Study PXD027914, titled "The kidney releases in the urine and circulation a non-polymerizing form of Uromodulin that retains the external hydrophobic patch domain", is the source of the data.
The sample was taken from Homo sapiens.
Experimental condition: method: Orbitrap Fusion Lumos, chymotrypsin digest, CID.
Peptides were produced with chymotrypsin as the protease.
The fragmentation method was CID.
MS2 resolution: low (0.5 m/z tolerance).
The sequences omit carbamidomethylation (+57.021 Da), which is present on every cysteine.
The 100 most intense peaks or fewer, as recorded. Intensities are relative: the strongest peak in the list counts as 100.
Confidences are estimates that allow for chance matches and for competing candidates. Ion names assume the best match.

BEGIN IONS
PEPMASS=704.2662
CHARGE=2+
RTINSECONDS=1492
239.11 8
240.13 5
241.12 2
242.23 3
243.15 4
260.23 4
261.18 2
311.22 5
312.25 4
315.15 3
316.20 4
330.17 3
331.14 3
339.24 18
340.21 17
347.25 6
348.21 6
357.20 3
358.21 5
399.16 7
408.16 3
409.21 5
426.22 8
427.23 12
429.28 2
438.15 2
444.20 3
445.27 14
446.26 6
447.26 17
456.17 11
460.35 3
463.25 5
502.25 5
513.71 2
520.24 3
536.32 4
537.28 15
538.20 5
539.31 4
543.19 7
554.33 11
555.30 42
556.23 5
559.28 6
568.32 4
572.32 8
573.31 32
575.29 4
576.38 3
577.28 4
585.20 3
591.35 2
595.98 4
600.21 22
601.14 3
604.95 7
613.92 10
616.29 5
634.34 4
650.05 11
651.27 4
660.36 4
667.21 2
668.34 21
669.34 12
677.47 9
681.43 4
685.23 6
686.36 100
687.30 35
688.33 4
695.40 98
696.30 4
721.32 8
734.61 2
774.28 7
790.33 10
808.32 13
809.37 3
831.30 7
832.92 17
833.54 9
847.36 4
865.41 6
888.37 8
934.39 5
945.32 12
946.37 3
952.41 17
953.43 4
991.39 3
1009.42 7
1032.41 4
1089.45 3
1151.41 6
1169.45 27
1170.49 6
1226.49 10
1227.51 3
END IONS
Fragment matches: 239.11 = y2 | 399.16 = y3 | 456.17 = y4 | 543.19 = y5 | 600.21 = y6 | 687.30 = y7 | 774.28 = y8 | 831.30 = y9 | 888.37 = y10 | 945.32 = y11 | 1032.41 = y12 | 1089.45 = y13 | 463.25 = b6 | 520.24 = b7 | 577.28 = b8 | 634.34 = b9 | 721.32 = b10 | 808.32 = b11 | 865.41 = b12 | 952.41 = b13 | 1009.42 = b14 | 1169.45 = b15 | 1226.49 = b16 | 438.15 = y4-H2O | 358.21 = b5-H2O | 445.27 = b6-H2O | 502.25 = b7-H2O | 559.28 = b8-H2O | 616.29 = b9-H2O | 790.33 = b11-H2O | 847.36 = b12-H2O | 934.39 = b13-H2O | 991.39 = b14-H2O | 1151.41 = b15-H2O | 695.40 = precursor-H2O^2 | 601.14 = y6 13C | 688.33 = y7 13C | 809.37 = b11 13C | 946.37 = y11 13C | 953.43 = b13 13C | 1170.49 = b15 13C | 1227.51 = b16 13C
Possible peptides:
#1 FGGGGSGGGSSGSGCGY (confident)
Chemical formula: C55H78N18O24S; Calculated mass: 1406.5157 Da; Matched intensity: 45%; Bonds covered: 13 of 16; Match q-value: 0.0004; From protein: Loricrin (LORICRIN, P23490); Location: 37-53; Protein's organism: Homo sapiens; Neutral mass: 1406.518 Da